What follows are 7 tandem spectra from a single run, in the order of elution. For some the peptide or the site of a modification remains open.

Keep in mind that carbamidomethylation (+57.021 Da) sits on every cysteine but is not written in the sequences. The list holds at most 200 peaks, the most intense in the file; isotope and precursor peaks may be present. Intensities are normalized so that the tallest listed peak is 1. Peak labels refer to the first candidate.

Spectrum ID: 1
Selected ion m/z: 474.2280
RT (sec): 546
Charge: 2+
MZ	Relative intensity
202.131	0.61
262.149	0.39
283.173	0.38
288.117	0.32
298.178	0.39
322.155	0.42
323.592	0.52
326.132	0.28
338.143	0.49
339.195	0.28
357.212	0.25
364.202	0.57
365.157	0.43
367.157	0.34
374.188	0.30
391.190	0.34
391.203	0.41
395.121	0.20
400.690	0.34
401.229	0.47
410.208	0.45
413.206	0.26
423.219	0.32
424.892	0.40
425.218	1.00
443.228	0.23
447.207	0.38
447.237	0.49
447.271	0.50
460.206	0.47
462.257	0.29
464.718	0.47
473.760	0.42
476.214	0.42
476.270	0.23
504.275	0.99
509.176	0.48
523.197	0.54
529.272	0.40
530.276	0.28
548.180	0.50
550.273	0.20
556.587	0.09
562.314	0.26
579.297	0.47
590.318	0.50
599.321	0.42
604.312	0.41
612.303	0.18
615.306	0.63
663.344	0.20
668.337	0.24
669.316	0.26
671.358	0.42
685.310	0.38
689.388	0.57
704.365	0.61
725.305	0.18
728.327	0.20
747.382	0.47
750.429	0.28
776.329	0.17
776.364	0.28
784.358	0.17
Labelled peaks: 262.149 is y_2; 391.190 is y_3; 504.275 is y_4; 704.365 is y_6; 615.306 is y_5-H2O
Proposed peptide: ENAELESR (prob. 0.50)

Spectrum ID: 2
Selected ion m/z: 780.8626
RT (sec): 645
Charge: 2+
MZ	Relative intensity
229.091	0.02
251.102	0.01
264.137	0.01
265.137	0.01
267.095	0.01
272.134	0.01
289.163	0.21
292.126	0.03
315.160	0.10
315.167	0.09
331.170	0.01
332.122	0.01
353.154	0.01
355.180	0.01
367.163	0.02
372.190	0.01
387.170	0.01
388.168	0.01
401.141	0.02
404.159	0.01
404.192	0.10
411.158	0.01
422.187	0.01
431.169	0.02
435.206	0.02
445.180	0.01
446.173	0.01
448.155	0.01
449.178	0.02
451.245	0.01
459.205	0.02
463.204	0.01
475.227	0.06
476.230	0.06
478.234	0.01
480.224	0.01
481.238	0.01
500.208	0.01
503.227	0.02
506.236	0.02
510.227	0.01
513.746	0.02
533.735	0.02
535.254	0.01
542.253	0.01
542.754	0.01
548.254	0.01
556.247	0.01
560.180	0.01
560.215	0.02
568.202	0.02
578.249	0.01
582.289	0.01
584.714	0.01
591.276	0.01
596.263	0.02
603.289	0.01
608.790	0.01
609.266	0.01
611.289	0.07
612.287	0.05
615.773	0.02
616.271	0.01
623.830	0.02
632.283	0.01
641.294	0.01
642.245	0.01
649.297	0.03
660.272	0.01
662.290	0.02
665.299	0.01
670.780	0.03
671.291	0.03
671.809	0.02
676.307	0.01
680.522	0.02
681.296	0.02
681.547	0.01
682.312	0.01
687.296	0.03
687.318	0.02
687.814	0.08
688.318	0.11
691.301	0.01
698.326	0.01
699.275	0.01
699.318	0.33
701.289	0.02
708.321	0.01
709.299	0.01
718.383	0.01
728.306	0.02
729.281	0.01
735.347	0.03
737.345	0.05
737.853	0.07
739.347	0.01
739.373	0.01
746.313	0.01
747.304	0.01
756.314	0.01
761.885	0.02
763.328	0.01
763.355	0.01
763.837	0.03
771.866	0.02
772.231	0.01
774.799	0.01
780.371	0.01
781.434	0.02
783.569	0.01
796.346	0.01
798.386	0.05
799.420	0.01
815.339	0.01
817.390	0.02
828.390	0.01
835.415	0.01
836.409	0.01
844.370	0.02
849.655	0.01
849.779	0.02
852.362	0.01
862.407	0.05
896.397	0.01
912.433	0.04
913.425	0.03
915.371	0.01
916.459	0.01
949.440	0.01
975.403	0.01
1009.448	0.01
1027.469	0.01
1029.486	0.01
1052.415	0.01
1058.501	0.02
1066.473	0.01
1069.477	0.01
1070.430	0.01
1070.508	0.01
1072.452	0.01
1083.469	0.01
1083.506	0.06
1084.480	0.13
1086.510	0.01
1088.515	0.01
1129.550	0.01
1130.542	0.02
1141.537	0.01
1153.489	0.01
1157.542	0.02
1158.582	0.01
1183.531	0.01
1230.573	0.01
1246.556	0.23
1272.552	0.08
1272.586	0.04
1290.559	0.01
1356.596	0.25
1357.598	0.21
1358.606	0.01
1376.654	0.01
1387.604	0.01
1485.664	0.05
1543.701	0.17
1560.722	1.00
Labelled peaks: no assignments
Proposed peptide: no reliable match
Part of the spectrum fits: SVQYGNNVSHANNR (2+), giving 289.163 is y_2; 315.167 is b_3; 535.254 is b_5; 649.297 is b_6; 862.407 is b_8; 949.440 is b_9

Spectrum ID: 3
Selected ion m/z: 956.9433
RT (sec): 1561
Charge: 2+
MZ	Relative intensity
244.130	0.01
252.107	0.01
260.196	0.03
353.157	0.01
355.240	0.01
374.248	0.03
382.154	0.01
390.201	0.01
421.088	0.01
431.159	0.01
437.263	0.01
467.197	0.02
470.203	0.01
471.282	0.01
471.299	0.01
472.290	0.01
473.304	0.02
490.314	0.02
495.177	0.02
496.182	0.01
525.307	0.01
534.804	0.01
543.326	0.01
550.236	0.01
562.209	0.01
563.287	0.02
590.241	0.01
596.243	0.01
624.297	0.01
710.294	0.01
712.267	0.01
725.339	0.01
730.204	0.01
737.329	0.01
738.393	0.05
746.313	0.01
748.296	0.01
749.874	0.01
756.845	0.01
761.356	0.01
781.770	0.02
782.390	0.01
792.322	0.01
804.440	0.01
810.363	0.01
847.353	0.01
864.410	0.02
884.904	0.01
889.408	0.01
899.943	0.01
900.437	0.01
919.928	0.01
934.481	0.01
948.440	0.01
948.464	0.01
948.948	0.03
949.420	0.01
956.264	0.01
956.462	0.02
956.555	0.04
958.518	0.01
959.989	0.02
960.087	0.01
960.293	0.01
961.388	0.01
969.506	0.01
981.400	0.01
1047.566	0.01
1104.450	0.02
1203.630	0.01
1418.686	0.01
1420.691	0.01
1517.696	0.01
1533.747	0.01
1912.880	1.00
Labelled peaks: 260.196 is y_2; 471.299 is y_4; 1418.686 is y_14; 596.243 is b_6; 710.294 is b_7; 981.400 is b_10; 525.307 is y_5-NH3; 792.322 is b_8-NH3; 948.440 is precursor-NH3²⁺; 1912.880 is precursor
Proposed peptide: DAGHNTNVGDEGGFAPNLK (prob. 0.60)

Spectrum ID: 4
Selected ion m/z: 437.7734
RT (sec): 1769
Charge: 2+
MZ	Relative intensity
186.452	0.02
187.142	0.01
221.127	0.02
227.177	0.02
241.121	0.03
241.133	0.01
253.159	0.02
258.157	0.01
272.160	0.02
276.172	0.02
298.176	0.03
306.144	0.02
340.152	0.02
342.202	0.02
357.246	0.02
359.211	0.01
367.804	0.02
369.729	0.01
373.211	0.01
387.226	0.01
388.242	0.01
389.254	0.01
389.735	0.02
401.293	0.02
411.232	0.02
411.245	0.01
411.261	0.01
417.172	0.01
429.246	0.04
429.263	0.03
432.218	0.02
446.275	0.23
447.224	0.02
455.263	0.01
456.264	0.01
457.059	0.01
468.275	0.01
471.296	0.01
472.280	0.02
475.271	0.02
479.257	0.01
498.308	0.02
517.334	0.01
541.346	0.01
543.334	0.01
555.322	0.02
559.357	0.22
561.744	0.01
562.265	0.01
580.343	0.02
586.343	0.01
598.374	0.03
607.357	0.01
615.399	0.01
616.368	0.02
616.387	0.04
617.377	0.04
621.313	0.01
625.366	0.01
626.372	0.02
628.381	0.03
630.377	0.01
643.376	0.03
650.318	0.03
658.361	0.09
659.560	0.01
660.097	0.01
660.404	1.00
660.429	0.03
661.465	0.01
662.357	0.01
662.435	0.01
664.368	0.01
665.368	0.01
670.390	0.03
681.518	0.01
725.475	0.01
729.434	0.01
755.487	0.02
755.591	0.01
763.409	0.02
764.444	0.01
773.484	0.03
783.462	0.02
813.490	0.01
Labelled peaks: 276.172 is y_2; 389.254 is y_3; 446.275 is y_4; 559.357 is y_5; 660.404 is y_6; 773.484 is y_7; 429.263 is b_4; 258.157 is y_2-H2O; 429.246 is y_4-NH3; 541.346 is y_5-H2O; 643.376 is y_6-NH3; 755.487 is y_7-H2O; 298.176 is b_3-H2O; 411.261 is b_4-H2O; 468.275 is b_5-H2O; 187.142 is a_2; 272.160 is internal TIG
Proposed peptide: TITIGLTR (prob. 0.99)
Modifications: none | Calculated monoisotopic mass: 873.5284 Da | Cleavages seen: 6 of 7 | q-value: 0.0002 | Source protein: Heme transporter BhuA (BruAb1_1345, Q57CF7) | Protein positions: 611-618 | Protein's organism: Brucella abortus

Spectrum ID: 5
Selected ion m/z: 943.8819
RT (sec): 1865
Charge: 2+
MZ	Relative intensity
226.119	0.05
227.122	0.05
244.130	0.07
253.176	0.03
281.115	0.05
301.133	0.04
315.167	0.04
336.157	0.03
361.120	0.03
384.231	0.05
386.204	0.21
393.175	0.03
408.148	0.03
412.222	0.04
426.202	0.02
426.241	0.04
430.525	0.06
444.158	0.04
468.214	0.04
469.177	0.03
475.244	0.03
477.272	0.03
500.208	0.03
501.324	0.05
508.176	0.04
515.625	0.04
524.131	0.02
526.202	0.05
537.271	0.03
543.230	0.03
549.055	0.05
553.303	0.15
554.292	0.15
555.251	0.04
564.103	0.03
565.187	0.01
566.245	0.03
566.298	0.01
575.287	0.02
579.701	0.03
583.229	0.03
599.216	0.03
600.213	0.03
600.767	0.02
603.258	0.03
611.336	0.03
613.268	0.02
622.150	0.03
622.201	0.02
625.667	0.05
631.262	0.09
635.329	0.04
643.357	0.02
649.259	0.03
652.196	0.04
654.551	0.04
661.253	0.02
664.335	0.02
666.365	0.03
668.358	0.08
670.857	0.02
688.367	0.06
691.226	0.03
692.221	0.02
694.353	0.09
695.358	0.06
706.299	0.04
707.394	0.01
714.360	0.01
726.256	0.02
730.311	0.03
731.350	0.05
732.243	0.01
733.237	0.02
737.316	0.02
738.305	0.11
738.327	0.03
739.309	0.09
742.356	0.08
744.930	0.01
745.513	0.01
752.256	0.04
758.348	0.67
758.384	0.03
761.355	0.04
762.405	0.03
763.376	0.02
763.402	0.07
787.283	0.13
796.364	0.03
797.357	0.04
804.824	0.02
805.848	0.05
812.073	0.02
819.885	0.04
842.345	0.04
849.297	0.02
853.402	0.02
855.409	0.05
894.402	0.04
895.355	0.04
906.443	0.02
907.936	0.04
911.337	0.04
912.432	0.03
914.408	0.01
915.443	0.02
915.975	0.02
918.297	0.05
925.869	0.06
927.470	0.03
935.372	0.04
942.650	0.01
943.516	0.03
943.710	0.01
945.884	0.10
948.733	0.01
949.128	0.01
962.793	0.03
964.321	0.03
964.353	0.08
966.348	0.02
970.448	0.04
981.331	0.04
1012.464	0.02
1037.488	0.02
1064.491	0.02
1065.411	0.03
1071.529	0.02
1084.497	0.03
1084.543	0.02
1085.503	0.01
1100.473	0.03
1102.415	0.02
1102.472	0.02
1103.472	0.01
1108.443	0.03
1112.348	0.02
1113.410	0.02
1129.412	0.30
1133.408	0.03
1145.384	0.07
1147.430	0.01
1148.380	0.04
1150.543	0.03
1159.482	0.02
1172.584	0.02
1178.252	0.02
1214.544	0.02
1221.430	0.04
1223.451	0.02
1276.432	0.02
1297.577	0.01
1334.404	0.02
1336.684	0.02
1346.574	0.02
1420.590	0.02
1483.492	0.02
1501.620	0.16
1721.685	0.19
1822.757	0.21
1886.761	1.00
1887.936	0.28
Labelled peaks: 281.115 is y_2; 469.177 is y_4; 526.202 is y_5; 787.283 is y_8; 1129.412 is y_12; 1276.432 is y_13; 244.130 is b_2; 315.167 is b_3; 386.204 is b_4; 554.292 is b_6; 758.348 is b_8; 855.409 is b_9; 912.432 is b_10; 1100.473 is b_12; 1214.544 is b_14; 738.305 is b_17²⁺; 1721.685 is b_19; 508.176 is y_5-H2O; 911.337 is y_10-CH4SO; 1065.411 is y_12-CH4SO; 226.119 is b_2-H2O; 537.271 is b_6-NH3; 694.353 is b_8-CH4SO; 894.402 is b_10-H2O; 1297.577 is b_15-CH4SO; 935.372 is precursor-NH3²⁺; 1886.761 is precursor; 361.120 is internal GGMD; 695.358 is b_8-CH4SO M+1
Proposed peptide: KDAAPAGM(+15.99)PGGMGGM(+15.99)GGMDF (prob. 0.90)
Modifications: oxidation on M8 and oxidation on M15 | Calculated monoisotopic mass: 1885.7467 Da | Cleavages seen: 15 of 19 | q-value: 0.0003 | Source protein: Chaperonin GroEL (groEL, P0CB35) | Protein positions: 527-546 | Protein's organism: Brucella abortus

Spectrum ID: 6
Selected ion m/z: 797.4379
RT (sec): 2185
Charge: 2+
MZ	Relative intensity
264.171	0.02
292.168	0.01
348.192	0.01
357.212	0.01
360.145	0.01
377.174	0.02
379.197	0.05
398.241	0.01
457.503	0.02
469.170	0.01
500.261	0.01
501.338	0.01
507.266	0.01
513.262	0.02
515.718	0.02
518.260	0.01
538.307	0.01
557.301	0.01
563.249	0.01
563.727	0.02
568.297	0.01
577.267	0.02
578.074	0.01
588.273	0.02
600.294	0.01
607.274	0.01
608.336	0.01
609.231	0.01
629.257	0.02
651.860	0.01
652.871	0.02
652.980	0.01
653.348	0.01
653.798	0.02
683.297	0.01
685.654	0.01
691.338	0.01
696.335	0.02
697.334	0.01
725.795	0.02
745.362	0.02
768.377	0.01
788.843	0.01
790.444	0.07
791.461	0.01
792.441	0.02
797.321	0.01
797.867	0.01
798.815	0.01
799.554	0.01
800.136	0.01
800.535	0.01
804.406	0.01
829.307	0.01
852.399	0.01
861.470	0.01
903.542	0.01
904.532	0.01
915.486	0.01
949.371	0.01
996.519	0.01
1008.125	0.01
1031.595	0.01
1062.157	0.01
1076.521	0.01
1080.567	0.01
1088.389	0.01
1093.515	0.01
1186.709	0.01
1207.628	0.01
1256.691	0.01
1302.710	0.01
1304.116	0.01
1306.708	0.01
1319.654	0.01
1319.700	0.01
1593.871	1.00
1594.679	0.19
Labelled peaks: 501.338 is y_4; 790.444 is y_7; 1031.595 is y_9; 608.336 is y_11²⁺; 1302.710 is y_12; 651.860 is y_12²⁺; 292.168 is b_2; 379.197 is b_3; 691.338 is b_6; 1319.700 is b_12; 264.171 is a_2; 1593.871 is precursor
Proposed peptide: KYSPSQISAMILQK (prob. 0.90)
Modifications: none | Calculated monoisotopic mass: 1592.8596 Da | Cleavages seen: 7 of 13 | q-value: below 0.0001 | Source protein: Chaperone protein DnaK (dnaK, Q57AD7) | Protein positions: 109-122 | Protein's organism: Brucella abortus

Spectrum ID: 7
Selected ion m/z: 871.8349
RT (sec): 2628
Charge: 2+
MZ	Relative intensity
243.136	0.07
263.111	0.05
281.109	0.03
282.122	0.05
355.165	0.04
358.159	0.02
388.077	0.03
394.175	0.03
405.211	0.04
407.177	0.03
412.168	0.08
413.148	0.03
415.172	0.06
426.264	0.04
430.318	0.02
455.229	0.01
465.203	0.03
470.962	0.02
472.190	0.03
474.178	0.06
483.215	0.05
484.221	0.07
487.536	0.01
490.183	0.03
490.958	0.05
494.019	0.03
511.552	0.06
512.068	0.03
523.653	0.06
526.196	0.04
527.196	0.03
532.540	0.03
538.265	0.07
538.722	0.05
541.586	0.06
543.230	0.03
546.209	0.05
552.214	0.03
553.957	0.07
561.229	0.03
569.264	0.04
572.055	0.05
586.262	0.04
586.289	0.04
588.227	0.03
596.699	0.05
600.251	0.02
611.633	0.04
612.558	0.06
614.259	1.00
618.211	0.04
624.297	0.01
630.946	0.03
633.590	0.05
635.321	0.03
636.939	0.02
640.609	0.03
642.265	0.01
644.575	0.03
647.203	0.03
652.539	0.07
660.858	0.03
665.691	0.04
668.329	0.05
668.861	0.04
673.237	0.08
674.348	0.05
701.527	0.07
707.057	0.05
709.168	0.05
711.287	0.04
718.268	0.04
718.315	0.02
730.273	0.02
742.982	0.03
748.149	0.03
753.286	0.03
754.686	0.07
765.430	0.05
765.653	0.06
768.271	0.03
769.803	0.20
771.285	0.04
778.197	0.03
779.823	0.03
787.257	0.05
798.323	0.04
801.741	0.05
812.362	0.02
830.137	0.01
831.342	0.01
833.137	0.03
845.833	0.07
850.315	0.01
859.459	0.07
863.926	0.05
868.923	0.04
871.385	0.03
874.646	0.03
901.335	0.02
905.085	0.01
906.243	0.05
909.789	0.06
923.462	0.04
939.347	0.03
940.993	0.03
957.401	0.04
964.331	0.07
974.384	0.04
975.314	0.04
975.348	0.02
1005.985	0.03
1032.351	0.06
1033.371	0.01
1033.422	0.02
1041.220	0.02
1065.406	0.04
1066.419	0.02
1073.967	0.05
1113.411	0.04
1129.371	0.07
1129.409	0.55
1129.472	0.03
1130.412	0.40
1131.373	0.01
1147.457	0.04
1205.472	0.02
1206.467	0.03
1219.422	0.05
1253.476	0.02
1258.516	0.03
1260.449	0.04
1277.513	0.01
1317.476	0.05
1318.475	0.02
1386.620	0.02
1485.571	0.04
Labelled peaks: 281.109 is y_2; 526.196 is y_5; 771.285 is y_8; 975.348 is y_10; 1032.351 is y_11; 1129.409 is y_12; 1260.449 is y_13; 1317.476 is y_14; 1485.571 is y_16; 355.165 is b_4; 483.215 is b_6; 614.259 is b_7; 1065.406 is y_12-CH4SO; 1253.476 is y_14-CH4SO; 465.203 is b_6-H2O; 586.262 is a_7; 1130.412 is y_12 M+1; 1318.475 is y_14 M+1
Proposed peptide: DAAPAGMPGGM(+15.99)GGMGGMDF (prob. 0.80) or DAAPAGMPGGMGGM(+15.99)GGMDF (prob. 0.15)
Source protein: Chaperonin GroEL (groEL, P0CB35) | Protein positions: 528-546 | Protein's organism: Brucella abortus

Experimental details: Derived from Brucella abortus. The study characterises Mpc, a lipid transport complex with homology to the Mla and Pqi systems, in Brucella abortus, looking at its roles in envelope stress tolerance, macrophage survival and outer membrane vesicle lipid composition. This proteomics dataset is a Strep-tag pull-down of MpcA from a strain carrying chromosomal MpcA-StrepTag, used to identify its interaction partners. Sample details: material: cell lysate; extract: Strep-tag affinity pull-down of MpcA (MagStrep XT beads). Cleavage enzyme: trypsin. Note that the instrument was timsTOF Pro.